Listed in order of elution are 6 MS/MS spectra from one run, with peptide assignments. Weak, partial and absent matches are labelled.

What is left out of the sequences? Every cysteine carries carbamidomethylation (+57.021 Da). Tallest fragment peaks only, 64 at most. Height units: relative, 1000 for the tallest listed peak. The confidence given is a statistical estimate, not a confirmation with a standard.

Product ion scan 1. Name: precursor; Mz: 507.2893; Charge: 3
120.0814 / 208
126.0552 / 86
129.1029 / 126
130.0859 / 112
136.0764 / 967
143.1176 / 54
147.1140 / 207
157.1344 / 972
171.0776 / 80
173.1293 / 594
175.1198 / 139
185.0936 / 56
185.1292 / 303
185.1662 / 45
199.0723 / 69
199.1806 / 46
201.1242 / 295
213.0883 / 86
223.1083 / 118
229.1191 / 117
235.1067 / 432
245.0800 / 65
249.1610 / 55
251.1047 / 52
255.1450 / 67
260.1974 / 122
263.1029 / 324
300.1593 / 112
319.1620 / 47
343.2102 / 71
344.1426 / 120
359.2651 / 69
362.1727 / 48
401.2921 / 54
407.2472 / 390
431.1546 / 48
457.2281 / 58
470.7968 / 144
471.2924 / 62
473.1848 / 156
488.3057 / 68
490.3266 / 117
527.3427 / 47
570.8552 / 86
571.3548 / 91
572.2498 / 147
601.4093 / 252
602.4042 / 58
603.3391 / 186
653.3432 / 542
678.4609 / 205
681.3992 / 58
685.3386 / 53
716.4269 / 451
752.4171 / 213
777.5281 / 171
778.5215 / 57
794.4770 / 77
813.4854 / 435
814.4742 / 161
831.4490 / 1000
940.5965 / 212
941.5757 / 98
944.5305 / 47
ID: ESYSIYVYK[Dimethyl]VLK [85%]
Modified residues: dimethylation on K9
Error: +8.3 ppm
Observed mass: 1518.846 Da
Residues the ladder does not order: E1-Y3, Y8-K9
Fragment matches:
ion	m/z
immonium Y	136.0764
y7	940.5965
y1	147.1140
y5	678.4609
y6	777.5281
y7^2	470.7968
y1-18	129.1029
y2	260.1974
y1-17	130.0859
y9^2 iso1	571.3548
y9^2	570.8552
y3	359.2651
b2-18	199.0723
y8^2	527.3427

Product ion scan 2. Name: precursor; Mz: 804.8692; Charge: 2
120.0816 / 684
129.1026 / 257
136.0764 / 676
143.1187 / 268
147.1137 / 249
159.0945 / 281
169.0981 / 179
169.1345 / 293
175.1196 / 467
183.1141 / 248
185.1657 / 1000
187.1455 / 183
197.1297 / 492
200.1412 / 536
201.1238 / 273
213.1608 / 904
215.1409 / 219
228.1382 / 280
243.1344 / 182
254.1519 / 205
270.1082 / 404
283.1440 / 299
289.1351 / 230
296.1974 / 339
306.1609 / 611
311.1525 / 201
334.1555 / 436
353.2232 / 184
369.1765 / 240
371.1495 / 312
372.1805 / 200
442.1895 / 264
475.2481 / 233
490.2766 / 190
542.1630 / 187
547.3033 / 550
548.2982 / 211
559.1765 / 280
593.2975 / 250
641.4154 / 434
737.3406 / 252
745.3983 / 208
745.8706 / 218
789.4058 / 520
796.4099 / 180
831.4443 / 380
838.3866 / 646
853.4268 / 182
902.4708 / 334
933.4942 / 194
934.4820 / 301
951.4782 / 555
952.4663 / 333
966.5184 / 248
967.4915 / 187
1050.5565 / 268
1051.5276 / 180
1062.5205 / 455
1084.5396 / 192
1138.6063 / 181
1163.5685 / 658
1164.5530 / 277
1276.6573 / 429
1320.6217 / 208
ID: [Formyl]-MNP[Oxidation]GDVITFDNWR [80%] or [Formyl]-M[Oxidation]NPGDVITFDNWR [10%]
Protein match: Gamma-butyrobetaine dioxygenase (BBOX1, O75936)
Observed mass: 1607.724 Da
Fragment matches, taking the likeliest candidate:
ion	m/z
immonium F	120.0816
y6	838.3866
y7	951.4782
y1	175.1196
immonium W	159.0945
b5	559.1765
y8	1050.5565
y5	737.3406
y3	475.2481
b5-17	542.1630

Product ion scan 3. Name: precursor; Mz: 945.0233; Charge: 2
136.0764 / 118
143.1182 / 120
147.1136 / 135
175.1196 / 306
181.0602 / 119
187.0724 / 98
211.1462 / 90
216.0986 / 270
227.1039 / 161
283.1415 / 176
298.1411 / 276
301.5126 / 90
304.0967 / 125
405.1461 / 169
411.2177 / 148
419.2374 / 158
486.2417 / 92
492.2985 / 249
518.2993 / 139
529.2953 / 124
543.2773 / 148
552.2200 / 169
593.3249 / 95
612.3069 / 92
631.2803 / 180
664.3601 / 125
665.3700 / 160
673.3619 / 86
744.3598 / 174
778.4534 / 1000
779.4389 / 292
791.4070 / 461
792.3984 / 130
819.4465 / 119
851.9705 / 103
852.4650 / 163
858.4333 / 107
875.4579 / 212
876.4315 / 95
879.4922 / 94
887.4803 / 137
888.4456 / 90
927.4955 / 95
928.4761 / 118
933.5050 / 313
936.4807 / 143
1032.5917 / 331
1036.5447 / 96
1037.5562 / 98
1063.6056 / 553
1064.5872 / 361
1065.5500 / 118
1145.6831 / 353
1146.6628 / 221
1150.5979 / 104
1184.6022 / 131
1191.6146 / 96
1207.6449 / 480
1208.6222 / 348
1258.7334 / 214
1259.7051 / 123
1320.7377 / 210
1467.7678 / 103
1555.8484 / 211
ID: DAFPEAIIVK[Methyl]PSDIFGR [90%]
Modified residues: methylation on K10
Error: +12.0 ppm
Protein match: NADH dehydrogenase [ubiquinone] 1 alpha subcomplex subunit 9, mitochondrial (NDUFA9, Q16795)
Observed mass: 1888.032 Da
Residues the ladder does not order: D1-A2, P4-A6, P11-D13, I14-G16
Fragment matches:
ion	m/z
y14^2	778.4534
y7	791.4070
y10	1145.6831
y9	1032.5917
y8	933.5050
y1	175.1196
internal PEA	298.1411
y4	492.2985
y11	1258.7334
b6	631.2803
b7	744.3598
y15^2 iso1	852.4650
prec-17^2	936.4807
y15^2	851.9705
b2	187.0724

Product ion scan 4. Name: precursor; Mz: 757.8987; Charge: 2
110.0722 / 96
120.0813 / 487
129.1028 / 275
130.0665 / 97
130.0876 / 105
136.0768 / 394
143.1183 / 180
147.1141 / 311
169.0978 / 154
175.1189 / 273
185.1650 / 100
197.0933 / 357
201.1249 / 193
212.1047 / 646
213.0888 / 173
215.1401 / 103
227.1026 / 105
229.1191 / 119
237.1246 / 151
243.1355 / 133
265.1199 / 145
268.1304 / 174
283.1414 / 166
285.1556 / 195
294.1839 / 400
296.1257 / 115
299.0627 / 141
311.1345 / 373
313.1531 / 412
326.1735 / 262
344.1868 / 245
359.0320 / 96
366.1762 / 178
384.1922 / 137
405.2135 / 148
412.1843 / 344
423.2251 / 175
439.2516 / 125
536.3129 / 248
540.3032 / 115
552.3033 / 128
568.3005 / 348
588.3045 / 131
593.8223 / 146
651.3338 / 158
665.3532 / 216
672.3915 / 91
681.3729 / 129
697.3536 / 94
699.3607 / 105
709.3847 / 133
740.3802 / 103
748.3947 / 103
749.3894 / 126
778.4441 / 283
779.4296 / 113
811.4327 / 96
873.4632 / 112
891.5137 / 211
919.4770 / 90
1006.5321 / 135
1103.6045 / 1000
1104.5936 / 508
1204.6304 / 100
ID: [Formyl]-APNTPDILEIEFK [85%]
Modified residues: formylation on the N-terminus
Error: +10.8 ppm
Protein match: Argininosuccinate synthase (ASS1, P00966)
Observed mass: 1513.783 Da
Residues the ladder does not order: A1-P2
Fragment matches:
ion	m/z
y9	1103.6045
internal PN	212.1047
immonium F	120.0813
internal PNT	313.1531
y2	294.1839
b3	311.1345
b2	197.0933
internal PDILE	568.3005
b4	412.1843
y1	147.1141
y6	778.4441
y1-18	129.1028
internal PDI	326.1735
y4	536.3129
y5	665.3532
y7	891.5137
internal DI-28	201.1249
y3	423.2251
internal PD	213.0888
a3	283.1414
y11-17^2	651.3338
a2	169.0978
y3-18	405.2135
y10-18^2	593.8223
a4	384.1922
y8	1006.5321
internal LE	243.1355
y9^2	552.3033
prec-17^2	749.3894
internal DI	229.1191
y12-18^2	699.3607
y1-17	130.0876
internal LE-28	215.1401
y10	1204.6304

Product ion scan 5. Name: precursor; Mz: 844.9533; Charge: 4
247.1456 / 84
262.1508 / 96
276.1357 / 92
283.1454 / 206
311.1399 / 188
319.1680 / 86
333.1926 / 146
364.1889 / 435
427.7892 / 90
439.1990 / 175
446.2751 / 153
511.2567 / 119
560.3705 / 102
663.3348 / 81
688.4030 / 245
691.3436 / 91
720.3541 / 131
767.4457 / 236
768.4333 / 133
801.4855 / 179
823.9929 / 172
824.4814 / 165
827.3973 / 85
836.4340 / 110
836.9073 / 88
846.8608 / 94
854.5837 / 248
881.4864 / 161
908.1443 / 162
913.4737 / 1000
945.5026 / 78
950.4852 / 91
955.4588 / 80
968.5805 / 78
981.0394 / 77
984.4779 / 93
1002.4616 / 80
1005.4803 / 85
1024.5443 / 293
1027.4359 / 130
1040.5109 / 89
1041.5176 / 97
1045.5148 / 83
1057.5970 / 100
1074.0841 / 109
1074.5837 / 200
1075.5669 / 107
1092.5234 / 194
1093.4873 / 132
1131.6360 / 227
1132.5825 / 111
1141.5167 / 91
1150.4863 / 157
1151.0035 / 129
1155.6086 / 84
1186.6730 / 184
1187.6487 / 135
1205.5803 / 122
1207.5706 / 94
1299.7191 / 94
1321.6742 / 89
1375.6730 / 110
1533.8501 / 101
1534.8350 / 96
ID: SIYFQPPSFYVSAQDLPHIENGGVAVLTGK[Methyl]K [35%]
Observed mass: 3375.784 Da
Fragment matches:
ion	m/z
y26^3	913.4737
b3	364.1889
y20^2	1024.5443
y15^2	767.4457
y21^2 iso1	1074.5837
y12	1186.6730
y16^2	823.9929
y17^2	881.4864
b4	511.2567
y21^2	1074.0841
y5	560.3705
y15	1533.8501
y22^2	1155.6086
y18^2	945.5026
y19^2	981.0394

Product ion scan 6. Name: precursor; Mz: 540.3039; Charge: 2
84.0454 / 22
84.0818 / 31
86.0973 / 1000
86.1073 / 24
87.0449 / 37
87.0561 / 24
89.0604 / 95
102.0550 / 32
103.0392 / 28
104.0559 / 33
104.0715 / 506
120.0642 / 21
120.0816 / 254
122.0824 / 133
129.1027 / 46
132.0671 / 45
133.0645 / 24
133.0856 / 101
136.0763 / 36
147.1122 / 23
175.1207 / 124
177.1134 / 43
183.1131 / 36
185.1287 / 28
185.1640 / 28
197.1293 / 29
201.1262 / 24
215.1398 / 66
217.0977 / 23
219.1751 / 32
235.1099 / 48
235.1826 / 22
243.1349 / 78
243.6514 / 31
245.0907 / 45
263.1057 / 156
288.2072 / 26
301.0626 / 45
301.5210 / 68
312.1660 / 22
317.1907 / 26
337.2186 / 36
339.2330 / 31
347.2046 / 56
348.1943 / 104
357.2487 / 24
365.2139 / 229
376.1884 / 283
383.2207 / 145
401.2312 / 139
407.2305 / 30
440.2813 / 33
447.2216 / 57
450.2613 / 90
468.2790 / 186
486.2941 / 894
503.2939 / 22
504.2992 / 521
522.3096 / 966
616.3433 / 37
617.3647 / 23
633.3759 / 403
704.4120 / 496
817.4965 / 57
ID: [Formyl]-SFLAFPTLR [90%]
Modified residues: formylation on the N-terminus
Error: +11.2 ppm
Protein match: Agrin (AGRN, O00468)
Observed mass: 1078.593 Da
Residues the ladder does not order: S1-F2, P6-T7
Fragment matches:
ion	m/z
immonium L/I	86.0973
y4	486.2941
y6	704.4120
y5	633.3759
b3	376.1884
immonium F	120.0816
b2	263.1057
y1	175.1207
a3	348.1943
internal TL	215.1398
b4	447.2216
y7	817.4965
a2	235.1099
b2-18	245.0907
y5-17	616.3433
y4^2	243.6514
internal TL-18	197.1293
internal LA	185.1287
y2	288.2072
y5^2	317.1907

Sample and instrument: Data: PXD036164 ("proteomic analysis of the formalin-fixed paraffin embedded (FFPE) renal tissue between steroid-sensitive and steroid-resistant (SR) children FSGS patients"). The sample was taken from Homo sapiens. Proteolysis was carried out with trypsin. The peptide ions were fragmented by HCD; the mass spectrometer was Q Exactive HF.